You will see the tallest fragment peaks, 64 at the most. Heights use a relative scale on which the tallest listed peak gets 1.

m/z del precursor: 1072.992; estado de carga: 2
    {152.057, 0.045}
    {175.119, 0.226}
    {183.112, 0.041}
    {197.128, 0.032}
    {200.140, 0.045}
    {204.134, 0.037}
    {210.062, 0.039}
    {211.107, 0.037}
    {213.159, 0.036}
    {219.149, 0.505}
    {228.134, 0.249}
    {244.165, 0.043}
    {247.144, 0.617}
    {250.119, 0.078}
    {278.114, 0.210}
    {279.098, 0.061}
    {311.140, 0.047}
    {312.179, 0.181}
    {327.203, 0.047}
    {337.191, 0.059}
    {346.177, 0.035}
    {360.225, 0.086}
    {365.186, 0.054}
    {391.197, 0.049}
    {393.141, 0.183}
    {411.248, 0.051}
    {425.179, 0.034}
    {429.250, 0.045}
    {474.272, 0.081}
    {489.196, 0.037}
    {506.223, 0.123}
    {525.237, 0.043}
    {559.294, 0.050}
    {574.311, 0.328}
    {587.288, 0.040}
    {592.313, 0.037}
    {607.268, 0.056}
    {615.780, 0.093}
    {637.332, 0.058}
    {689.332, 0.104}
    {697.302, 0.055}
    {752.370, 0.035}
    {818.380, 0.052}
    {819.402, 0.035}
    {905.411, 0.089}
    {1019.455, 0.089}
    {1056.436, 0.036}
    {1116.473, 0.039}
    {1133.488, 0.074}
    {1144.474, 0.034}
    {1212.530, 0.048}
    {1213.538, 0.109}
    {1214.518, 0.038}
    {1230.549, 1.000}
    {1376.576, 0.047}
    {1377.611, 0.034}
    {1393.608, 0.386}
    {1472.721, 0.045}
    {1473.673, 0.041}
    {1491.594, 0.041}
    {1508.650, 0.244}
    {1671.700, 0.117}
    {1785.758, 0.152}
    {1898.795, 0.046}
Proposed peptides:
1. FVINYDYPNNSEDYVHR [99%]
PTMs: none
Calculated mass: 2143.9599 Da
Matched intensity: 86%
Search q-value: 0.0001
Taxon: Caenorhabditis elegans
Measured neutral mass: 2143.969 Da
What each peak is:
175.12	y1
200.14	internal-IN-CO
213.16	internal-VI
219.15	a2
228.13	internal-IN
247.14	b2
250.12	internal-NY-CO
278.11	internal-NY
279.10	internal-YD
312.18	y2
327.20	internal-VIN
360.23	b3
391.20	internal-INY
393.14	internal-NYD
411.25	y3
474.27	b4
506.22	internal-INYD
574.31	y4
607.27	y10-NH3++
615.78	y10++
637.33	b5
689.33	y5
697.30	y11++
752.37	b6
818.38	y6
905.41	y7
1019.46	y8
1116.47	y9-NH3
1133.49	y9
1212.53	y10-H2O
1213.54	y10-NH3
1230.55	y10
1376.58	y11-NH3
1393.61	y11
1491.59	y12-NH3
1508.65	y12
1671.70	y13
1785.76	y14
1898.80	y15

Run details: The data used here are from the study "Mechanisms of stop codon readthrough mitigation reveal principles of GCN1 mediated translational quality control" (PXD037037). The study's record names Caenorhabditis elegans and Homo sapiens. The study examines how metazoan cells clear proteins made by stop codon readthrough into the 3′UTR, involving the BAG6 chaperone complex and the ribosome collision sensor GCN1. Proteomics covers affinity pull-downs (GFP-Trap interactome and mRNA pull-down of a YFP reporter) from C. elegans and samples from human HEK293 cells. The proteins had been digested by trypsin. The peptide ions were fragmented by HCD; the mass spectrometer was Q Exactive HF.